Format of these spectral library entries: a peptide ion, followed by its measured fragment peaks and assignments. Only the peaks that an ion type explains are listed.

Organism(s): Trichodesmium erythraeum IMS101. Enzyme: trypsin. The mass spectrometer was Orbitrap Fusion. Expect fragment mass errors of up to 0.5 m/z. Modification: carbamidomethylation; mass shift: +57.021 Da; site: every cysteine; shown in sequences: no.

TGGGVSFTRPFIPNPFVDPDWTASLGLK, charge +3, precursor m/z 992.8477
mz 273.0, intensity 210, id b_4
mz 372.1, intensity 173, id b_5
mz 430.2, intensity 356, id y_4
mz 459.1, intensity 287, id b_6
mz 460.1, intensity 118, id b_6 isotope
mz 517.2, intensity 168, id y_5
mz 544.2, intensity 145, id y_10^2
mz 571.1, intensity 157, id y_6-NH3
mz 588.2, intensity 362, id y_6
mz 589.2, intensity 122, id y_6 isotope
mz 689.4, intensity 184, id y_7
mz 716.3, intensity 171, id b_14^2
mz 863.2, intensity 269, id b_9
mz 875.4, intensity 215, id y_8
mz 876.5, intensity 154, id y_8 isotope
mz 990.4, intensity 141, id y_9
mz 1087.4, intensity 1000, id y_10
mz 1107.4, intensity 245, id b_11
mz 1192.5, intensity 783, id a_12
mz 1202.5, intensity 493, id y_11
mz 1220.5, intensity 557, id b_12
mz 1221.5, intensity 430, id b_12 isotope
mz 1301.5, intensity 233, id y_12
mz 1431.5, intensity 265, id b_14
mz 1545.7, intensity 190, id y_14
Confidence: 0.99